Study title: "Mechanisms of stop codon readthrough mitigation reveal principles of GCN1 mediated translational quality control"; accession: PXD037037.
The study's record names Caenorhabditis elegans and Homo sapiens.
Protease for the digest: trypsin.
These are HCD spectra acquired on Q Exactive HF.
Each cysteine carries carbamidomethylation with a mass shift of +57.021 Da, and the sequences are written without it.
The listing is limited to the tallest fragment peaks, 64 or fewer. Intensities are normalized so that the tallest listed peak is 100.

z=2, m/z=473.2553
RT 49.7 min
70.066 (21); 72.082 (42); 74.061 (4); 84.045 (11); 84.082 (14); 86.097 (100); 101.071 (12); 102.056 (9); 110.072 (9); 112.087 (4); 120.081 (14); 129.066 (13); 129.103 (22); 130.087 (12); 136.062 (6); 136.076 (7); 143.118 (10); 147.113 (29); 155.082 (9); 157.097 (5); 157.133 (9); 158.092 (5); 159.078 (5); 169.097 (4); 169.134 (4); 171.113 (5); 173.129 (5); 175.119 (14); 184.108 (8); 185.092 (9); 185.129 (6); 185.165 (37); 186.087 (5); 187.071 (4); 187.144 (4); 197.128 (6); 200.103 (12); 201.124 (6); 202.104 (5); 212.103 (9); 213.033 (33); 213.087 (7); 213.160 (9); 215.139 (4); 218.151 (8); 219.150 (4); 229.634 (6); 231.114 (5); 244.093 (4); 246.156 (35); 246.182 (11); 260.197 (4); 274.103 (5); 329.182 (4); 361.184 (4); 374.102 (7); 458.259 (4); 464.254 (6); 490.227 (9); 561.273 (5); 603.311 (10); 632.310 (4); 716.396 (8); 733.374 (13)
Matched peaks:
175.119 → y1 +R
246.156 → y2 +A
361.184 → y3 +D
490.227 → y4 +E
603.311 → y5 +L
716.396 → y6 +L
158.092 → y1-NH3
212.103 → b2-H2O
213.087 → b2-NH3
101.071 → a1
464.254 → prec-H2O++
74.061 → immonium T
84.045 → immonium E-H2O
86.097 → immonium L/I
102.056 → immonium E
112.087 → immonium R-NH3
What it could be:
1. QTLLEDAR, 0.99
Mods: none
Explained intensity: 34%
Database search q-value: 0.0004
Observed mass: 944.496 Da
Stretches of unproven order: Q1-T2